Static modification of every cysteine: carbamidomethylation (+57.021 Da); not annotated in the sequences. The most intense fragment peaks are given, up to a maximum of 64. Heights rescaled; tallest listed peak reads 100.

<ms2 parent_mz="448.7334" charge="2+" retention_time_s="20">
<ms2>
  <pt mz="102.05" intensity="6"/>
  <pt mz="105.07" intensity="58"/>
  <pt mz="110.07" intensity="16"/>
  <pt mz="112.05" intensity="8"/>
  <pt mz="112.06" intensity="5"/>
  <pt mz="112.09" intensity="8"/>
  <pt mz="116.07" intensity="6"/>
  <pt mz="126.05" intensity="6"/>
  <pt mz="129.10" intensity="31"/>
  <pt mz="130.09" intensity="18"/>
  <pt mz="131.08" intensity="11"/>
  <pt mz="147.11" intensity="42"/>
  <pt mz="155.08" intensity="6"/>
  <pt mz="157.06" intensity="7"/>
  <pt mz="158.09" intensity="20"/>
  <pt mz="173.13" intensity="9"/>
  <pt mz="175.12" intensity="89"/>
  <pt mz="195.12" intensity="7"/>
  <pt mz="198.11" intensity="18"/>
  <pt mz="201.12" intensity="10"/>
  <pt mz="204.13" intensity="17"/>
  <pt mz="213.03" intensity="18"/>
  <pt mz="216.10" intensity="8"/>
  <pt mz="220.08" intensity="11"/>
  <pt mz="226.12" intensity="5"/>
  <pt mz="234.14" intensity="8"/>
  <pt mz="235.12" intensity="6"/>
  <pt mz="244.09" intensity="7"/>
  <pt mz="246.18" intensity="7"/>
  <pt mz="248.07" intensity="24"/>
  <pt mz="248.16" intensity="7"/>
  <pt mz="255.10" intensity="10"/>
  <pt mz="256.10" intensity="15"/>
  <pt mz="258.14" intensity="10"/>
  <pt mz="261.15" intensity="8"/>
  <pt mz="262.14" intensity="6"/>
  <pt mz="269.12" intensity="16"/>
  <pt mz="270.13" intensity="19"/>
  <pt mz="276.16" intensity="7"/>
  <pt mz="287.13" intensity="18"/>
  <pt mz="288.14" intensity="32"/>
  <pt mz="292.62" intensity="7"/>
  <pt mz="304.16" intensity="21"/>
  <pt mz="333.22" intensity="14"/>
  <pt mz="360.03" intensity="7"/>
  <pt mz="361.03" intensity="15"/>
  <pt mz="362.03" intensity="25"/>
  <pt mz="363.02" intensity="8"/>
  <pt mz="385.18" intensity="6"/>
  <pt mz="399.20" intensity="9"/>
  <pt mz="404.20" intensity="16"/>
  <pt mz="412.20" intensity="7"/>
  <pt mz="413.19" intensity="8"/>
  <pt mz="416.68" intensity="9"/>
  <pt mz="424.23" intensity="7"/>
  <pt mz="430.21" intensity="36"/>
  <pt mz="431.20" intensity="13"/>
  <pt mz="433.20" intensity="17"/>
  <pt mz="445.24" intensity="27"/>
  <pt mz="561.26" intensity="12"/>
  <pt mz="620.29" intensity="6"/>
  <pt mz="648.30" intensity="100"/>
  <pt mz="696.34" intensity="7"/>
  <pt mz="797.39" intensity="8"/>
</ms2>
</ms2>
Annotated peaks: imm. H 110.07 | y1-H2O+ 129.10 | y1-NH3+ 130.09 | y1+ 147.11 | a2+ 173.13 | b2+ 201.12 | y2+ 261.15 | y7++ 399.20 | y4+ 445.24 | y6+ 696.34 | y7+ 797.39
Likeliest peptide: VTNHPSNK (firm, 98%)
PTMs: none
Formula: C37H61N13O13
Mass error: +1.2 ppm
Matched intensity: 18%
Protein's organism: Homo sapiens

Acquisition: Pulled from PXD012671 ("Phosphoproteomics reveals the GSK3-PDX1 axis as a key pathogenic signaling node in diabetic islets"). Organisms in this study: Homo sapiens and Mus musculus. The sample: material: pancreatic islets. Proteins were subjected to digestion with trypsin. Instrument: Q Exactive; fragmentation: HCD.